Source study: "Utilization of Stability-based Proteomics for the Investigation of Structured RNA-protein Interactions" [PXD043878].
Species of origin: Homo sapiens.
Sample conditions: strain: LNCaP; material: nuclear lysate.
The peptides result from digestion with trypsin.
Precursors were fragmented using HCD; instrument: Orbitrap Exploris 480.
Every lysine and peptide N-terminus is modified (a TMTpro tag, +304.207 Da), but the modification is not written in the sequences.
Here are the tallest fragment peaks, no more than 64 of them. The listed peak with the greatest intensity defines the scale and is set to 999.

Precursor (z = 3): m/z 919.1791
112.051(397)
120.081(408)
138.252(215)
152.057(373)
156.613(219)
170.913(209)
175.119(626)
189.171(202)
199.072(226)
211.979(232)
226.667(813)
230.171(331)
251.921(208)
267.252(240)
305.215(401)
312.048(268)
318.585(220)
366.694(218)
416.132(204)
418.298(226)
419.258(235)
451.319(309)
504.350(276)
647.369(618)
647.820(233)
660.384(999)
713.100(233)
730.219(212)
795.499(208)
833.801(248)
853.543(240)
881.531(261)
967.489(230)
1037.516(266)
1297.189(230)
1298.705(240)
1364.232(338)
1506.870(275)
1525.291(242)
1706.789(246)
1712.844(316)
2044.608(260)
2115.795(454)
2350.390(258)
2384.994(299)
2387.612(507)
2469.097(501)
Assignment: NLDFQDVLDKLADMGIAIR (prob. 90%)
Mods: only the fixed ones | Elemental formula: C110[13C]14H205N27[15N]4O36S | Monoisotopic mass: 2754.5235 Da | Precursor mass error: -2.9 ppm | Explained intensity: 27% | Backbone bonds with an ion: 6 of 18 | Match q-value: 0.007 | Organism: Homo sapiens | Neutral mass: 2754.515 Da | Order taken from the database: L2-D3, F4-D6, V7-L8, D9-D13, M14-I18
Ions assigned: 175.119 y1, 660.384 y6, 1506.870 y11, 419.258 b1, 647.369 b3, 1037.516 b6, 504.350 a2, 120.081 imm. F, 305.215 intact tag